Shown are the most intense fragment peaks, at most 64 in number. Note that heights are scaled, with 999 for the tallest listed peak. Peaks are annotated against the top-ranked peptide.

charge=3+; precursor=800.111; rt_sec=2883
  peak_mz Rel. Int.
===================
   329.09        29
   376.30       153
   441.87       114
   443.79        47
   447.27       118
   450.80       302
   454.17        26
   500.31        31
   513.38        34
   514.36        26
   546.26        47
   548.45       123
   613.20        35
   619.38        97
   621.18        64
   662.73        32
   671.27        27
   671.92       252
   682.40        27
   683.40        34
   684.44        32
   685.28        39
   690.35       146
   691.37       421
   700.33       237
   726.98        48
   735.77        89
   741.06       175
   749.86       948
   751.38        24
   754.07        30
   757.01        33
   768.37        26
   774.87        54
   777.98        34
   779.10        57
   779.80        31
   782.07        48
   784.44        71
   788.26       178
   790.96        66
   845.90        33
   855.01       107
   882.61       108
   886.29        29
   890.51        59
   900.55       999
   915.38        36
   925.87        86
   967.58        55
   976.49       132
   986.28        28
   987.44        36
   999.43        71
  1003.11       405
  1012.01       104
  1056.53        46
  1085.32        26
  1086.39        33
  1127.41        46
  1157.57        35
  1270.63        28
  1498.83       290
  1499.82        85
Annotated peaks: 900.55 y7 | 749.86 b12²⁺ | 691.37 b11-H2O²⁺ or y12-H2O²⁺ | 1003.11 b18-H2O²⁺ | 450.80 y7²⁺ | 1498.83 b12 | 671.92 b10²⁺ | 700.33 b11²⁺ or y12²⁺ | 741.06 b12-H2O²⁺ | 376.30 y1 | 690.35 y5 | 976.49 b17²⁺ | 548.45 y3 | 447.27 y2 | 882.61 y7-H2O | 855.01 b14²⁺ | 1012.01 b18²⁺ | 619.38 y4 | 925.87 b16²⁺ | 1499.82 b12 isotope | 890.51 b15²⁺ | 967.58 b17-H2O²⁺ | 546.26 b3 | 1056.53 y9 | 1127.41 b8 | 1157.57 y10 | 757.01 y13²⁺ | 845.90 b14-H2O²⁺ | 886.29 b6
Proposed peptide: [TMT6plex]-AMNPQDLQNTGVPIAATAK[TMT6plex] (confidence 99%)
Modifications: a TMT 6/10/11-plex tag on the N-terminus and a TMT 6/10/11-plex tag on K19
Formula: C98[13C]8H178N26[15N]2O32S
Matched intensity: 78%
Backbone bonds with an ion: 11 of 18
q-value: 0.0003
Source protein: Rab3 GTPase-activating protein non-catalytic subunit (Rab3gap2, Q8BMG7)
Precursor neutral mass: 2397.311 Da

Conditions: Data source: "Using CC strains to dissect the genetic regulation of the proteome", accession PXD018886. Organism: Mus musculus. Sample conditions: material: liver; strain: Collaborative Cross inbred strains (mixed); mixed: 10 Collaborative Cross mice of both sexes plus pooled reference channel. The protein sample was treated with trypsin for digestion. Mass spectrometer Orbitrap Fusion Lumos, fragmentation CID. Fragment tolerance: 0.5 m/z.